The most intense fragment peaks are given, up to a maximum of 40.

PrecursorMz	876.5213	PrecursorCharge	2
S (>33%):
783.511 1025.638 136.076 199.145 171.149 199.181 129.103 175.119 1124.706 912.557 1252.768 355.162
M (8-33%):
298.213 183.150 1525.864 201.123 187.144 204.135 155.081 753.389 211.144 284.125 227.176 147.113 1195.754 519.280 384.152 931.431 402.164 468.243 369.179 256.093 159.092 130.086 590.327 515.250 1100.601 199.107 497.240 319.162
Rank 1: LIDGTGAVLEPATLLIR (prob. 0.99)
Modifications: none
Calculated mass: 1751.0193 Da
Precursor mass error: +5.0 ppm
Intensity explained: 40%
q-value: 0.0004
From protein: Putative Imidazolonepropionase (NITMOv2_1037, A0A0K2G946)
Order not fixed by the main ion series: D3-T5, P11-I16
Annotation:
175.119: y1+
199.181: a2+
227.176: b2+
783.511: y7+
912.557: y8+
1025.638: y9+
1124.706: y10+
1195.754: y11+
1252.768: y12+
1525.864: y15+

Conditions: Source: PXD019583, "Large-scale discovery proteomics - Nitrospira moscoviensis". Sample: Nitrospira moscoviensis. Experimental condition: strain: M-1; genome: NZ_CP011801.1; material: cells; medium: NOB mineral salts medium with nitrite; setting: membrane bioreactor, steady state; extract: membrane protein fraction (DDM solubilised). Protease used: trypsin. MS instrument: Q Exactive.